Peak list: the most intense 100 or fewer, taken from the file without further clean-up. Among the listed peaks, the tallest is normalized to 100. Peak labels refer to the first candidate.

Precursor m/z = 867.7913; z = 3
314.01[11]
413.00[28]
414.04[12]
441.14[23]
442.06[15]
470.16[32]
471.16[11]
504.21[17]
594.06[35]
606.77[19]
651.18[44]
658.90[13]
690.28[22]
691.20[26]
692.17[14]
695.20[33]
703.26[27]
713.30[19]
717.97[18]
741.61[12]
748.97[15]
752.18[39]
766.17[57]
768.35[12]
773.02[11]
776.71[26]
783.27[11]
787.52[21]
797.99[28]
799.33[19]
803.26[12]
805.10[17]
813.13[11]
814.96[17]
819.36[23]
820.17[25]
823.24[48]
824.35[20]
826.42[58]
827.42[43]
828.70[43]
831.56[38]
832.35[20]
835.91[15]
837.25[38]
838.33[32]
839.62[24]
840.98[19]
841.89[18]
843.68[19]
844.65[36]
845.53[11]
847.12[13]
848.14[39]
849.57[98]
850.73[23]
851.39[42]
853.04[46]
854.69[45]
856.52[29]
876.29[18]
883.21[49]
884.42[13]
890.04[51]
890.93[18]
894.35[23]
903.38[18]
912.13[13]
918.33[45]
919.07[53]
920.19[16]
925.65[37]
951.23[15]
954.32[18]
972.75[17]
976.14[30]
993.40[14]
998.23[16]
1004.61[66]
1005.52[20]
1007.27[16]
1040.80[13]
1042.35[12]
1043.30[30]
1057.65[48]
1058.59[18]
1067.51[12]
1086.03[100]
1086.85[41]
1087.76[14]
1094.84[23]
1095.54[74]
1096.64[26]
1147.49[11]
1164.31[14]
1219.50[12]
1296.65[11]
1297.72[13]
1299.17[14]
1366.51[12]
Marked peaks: 314.01 -> b3; 594.06 -> y5; 695.20 -> y6; 741.61 -> y13++; 766.17 -> y7; 797.99 -> y14++; 819.36 -> b8 or y8-H2O; 826.42 -> b15++; 837.25 -> y8; 883.21 -> b16++; 918.33 -> b17++; 954.32 -> b18++; 1004.61 -> b19++; 1095.54 -> y20++
Likeliest peptide: AQNVPLPVSTLVE(+57.02)FVIAATDC(+57.02)TAK
Conf.: 30%
Other possibilities: AQNVPLPVSTLVEFVIAATD(+57.02)C(+57.02)TAK 20%; (+57.02)-AQNVPLPVSTLVEFVIAATDC(+57.02)TAK 15%
Positional isomers that this scan does not fully resolve.
Measured neutral mass: 2600.352 Da

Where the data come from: Digestion enzyme: trypsin. Fragmentation = CID. MS2 resolution: low (0.5 m/z tolerance).